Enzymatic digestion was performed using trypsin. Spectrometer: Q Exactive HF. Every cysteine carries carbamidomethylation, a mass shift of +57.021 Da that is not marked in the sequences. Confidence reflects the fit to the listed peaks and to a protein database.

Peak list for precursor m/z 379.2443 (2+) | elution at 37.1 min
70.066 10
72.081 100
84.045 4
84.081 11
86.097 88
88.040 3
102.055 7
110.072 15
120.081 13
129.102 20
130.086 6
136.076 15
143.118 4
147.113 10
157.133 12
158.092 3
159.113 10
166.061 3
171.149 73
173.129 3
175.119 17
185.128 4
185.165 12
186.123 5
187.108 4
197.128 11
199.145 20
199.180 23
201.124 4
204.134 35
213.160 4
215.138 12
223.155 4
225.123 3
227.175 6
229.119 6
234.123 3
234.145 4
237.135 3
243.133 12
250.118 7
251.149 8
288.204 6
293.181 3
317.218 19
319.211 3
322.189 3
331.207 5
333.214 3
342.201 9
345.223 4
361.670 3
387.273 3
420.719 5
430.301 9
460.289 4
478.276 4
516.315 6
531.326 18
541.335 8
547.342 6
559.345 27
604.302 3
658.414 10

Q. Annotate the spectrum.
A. y1 +K (147.113) | y2 +G (204.134) | y3 +I (317.218) | y4 +L (430.301) | y5 +E (559.345) | y6 +V (658.414) | b2 +VV (199.145) | y1-H2O (129.102) | y1-NH3 (130.086) | y2-H2O (186.123) | y2-NH3 (187.108) | y5-H2O (541.335) | a2 (171.149) | LI-CO internal (199.180) | VE-CO internal (201.124) | EL-CO internal (215.138) | EL-H2O internal (225.123) | LI internal (227.175) | VE internal (229.119) | EL internal (243.133) | VEL internal (342.201) | imm V (72.081) | imm E-H2O (84.045) | imm K-NH3 (84.081) | imm L/I (86.097) | imm E (102.055)

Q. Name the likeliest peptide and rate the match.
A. VVELIGK
Conf.: 0.98
Competing matches: none close

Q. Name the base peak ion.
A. mz=72.081; ion=imm V; description=the immonium ion of valine